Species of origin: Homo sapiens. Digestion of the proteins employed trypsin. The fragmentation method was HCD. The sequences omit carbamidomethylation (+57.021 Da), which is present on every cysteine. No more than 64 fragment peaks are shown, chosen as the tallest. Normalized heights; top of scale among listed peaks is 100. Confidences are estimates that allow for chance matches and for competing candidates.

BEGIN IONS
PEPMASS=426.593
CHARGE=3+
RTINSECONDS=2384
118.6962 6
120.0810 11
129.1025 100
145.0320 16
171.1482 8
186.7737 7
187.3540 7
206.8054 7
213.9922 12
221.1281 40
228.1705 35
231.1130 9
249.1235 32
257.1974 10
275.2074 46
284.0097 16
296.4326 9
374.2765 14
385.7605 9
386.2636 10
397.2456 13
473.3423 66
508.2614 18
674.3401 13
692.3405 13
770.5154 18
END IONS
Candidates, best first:
  KTFMPSLVVKK [99%]
Modifications: none | Chemical formula: C60H104N14O14S | Explained intensity: 61% | Backbone bonds with an ion: 5 of 10 | Source protein: Uncharacterized protein C8orf58 (C8orf58, Q8NAV2) | Residues: 346-356 | Species: Homo sapiens | Residues the ladder does not order: K1-M4, P5-S6
Assignments: Imm-F = 120.0810, y1-H2O+ = 129.1025, y2-H2O+ = 257.1974, y2+ = 275.2074, y3+ = 374.2765, y7++ = 385.7605, int(PSLV) = 397.2456, y4+ = 473.3423, b4+ = 508.2614, b6-H2O+ = 674.3401, b6+ = 692.3405, y7+ = 770.5154